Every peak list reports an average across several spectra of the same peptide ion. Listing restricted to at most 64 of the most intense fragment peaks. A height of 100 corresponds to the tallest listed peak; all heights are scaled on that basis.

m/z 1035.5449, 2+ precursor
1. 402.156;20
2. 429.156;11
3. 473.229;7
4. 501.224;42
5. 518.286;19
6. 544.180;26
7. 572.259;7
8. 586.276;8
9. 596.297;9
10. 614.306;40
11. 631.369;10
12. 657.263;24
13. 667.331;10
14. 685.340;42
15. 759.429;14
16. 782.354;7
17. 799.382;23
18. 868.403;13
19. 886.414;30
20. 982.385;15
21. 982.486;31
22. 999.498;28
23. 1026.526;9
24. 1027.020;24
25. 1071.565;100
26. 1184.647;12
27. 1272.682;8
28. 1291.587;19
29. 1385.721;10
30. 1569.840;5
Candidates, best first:
1) DGSAAVLANSLPSQGAIETLR [confident, 99%]
Order not shown by the fragments: D1-A5, P12-Q14, G15-A16, E18-R21
Peak labels: 518.29 = y4, 631.37 = y5, 759.43 = y7, 1071.57 = y10, 1184.65 = y11, 1385.72 = y13, 1569.84 = y15, 402.16 = b5, 501.22 = b6, 614.31 = b7, 685.34 = b8, 799.38 = b9, 886.41 = b10, 999.50 = b11, 596.30 = b7-H2O, 667.33 = b8-H2O, 782.35 = b9-NH3, 868.40 = b10-H2O, 473.23 = a6, 1026.53 = parent-H2O 2+, 1027.02 = parent-NH3 2+

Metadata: The sample was taken from Zea mays. Fragmentation used: CID.